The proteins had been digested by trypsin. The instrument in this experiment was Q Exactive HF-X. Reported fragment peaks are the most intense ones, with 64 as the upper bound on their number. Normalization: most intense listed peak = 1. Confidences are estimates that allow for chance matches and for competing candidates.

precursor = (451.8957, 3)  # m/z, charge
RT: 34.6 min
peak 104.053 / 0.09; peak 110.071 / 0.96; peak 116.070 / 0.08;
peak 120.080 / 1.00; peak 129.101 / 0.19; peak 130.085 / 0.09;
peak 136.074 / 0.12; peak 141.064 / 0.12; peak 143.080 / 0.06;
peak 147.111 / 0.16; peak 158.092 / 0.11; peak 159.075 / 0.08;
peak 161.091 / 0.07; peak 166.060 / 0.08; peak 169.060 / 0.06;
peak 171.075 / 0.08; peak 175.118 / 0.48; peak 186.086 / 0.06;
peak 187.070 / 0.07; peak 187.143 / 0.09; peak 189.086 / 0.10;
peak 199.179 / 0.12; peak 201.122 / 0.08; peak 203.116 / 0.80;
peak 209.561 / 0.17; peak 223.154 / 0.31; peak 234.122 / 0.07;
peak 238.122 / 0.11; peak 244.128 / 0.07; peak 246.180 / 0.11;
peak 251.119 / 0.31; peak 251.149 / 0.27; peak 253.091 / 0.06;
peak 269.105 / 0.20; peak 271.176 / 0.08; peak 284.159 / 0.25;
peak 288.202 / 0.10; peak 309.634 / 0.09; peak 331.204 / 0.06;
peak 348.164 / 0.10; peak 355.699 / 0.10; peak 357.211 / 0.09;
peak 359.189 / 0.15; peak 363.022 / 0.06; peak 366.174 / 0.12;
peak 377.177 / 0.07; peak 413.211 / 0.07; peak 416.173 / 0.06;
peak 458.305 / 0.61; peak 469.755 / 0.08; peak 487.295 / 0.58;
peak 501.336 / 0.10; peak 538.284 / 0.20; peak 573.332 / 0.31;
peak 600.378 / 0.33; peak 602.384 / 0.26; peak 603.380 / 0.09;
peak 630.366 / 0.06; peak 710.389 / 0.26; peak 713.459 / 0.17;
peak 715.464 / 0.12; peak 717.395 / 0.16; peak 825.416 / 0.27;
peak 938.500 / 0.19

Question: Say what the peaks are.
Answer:
175.118 y1 +R
288.202 y2 +I
458.305 y4 +GI
573.332 y5 +D
710.389 y6 +H
355.699 y6++
825.416 y7 +D
413.211 y7++
938.500 y8 +L
469.755 y8++
538.284 y9++ +H
359.189 y9+++
416.173 b3 +FMH
158.092 y1-NH3
271.176 y2-NH3
251.119 a2
223.154 int. HL-CO
251.149 int. HL
253.091 int. DH
269.105 int. MH
366.174 int. HLD
104.053 immonium M
110.071 immonium H
120.080 immonium F

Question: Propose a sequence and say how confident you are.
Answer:
#1 FMHLDHDGIIR [almost certain]